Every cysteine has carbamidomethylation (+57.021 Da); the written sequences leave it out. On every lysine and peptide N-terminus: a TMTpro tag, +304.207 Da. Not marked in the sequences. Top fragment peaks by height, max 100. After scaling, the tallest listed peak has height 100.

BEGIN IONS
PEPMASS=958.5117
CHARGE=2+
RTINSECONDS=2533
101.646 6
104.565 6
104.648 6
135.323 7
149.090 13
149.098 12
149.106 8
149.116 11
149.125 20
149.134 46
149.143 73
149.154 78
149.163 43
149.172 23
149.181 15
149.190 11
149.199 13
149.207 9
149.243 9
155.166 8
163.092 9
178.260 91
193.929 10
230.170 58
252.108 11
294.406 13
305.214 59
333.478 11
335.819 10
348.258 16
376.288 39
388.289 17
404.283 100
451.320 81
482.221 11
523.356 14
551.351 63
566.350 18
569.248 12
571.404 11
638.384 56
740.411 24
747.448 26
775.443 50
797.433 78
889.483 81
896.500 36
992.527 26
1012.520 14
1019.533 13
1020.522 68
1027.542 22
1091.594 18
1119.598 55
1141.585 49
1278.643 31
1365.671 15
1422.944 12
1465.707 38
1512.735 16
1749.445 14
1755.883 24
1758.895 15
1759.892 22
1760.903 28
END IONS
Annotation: 451.320 y1, 566.350 y2, 740.411 y4, 797.433 y5, 896.500 y6, 1027.542 y7, 1141.585 y8, 1278.643 y9, 1365.671 y10, 1512.735 y11, 404.283 b1, 551.351 b2, 638.384 b3, 775.443 b4, 889.483 b5, 1020.522 b6, 1119.598 b7, 1465.707 b11, 376.288 a1, 523.356 a2, 747.448 a4, 992.527 a6, 1091.594 a7, 252.108 internal-HN, 482.221 internal-HNMV, 305.214 intact tag
Call: VFSHNMVGSSDK
Reliability: 99%
Molecular formula: C71[13C]14H136N18[15N]4O25S
Matched intensity: 57%
Backbone bonds with an ion: 10 of 11
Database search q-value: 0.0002
Species: Mus musculus

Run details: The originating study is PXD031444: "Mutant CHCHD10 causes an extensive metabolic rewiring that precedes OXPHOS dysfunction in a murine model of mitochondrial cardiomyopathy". The sample was prepared from Mus musculus. Conditions of this sample: material: heart. Proteins were proteolysed with trypsin. Spectra were recorded on Orbitrap Fusion Lumos using HCD fragmentation.